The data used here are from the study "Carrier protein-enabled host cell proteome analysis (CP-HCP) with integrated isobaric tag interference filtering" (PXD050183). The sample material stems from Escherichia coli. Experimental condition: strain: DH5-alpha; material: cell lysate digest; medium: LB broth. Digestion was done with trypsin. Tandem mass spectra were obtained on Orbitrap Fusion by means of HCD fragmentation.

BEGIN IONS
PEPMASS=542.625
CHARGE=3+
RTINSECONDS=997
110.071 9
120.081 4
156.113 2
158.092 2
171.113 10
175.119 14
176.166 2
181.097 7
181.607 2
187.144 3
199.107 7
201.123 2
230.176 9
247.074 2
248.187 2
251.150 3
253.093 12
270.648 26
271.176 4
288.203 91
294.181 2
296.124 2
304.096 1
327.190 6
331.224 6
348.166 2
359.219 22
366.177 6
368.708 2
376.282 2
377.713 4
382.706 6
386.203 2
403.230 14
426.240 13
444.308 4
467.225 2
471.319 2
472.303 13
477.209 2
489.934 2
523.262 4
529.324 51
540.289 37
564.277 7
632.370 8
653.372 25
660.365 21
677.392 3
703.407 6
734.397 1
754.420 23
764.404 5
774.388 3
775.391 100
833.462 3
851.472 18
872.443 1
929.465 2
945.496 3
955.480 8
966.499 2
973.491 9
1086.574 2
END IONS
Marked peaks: 175.119 -> y1 +R; 288.203 -> y2 +I; 403.230 -> y3 +D; 540.289 -> y4 +H; 270.648 -> y4^2+; 653.372 -> y5 +I; 327.190 -> y5^2+; 754.420 -> y6 +T; 377.713 -> y6^2+; 851.472 -> y7 +P; 426.240 -> y7^2+; 966.499 -> y8 +D; 660.365 -> b4; 775.391 -> b5 +D; 872.443 -> b6 +P; 973.491 -> b7 +T; 1086.574 -> b8 +I; 158.092 -> y1-NH3; 271.176 -> y2-NH3; 386.203 -> y3-NH3; 523.262 -> y4-NH3; 368.708 -> y6-H2O^2+; 833.462 -> y7-H2O; 955.480 -> b7-H2O; 945.496 -> a7; 171.113 -> int(LG); 181.097 -> int(PT-H2O); 199.107 -> int(PT); 247.074 -> int(MD); 251.150 -> int(IH); 253.093 -> int(HD); 304.096 -> int(GMD); 366.177 -> int(IHD); 467.225 -> int(TIHD); 564.277 -> int(PTIHD); 110.071 -> immonium H
Candidate peptides:
  [+229.1629]-ELGMDPTIHDIR | 99%
Bond coverage: 8 of 11
Protein's organism: Escherichia coli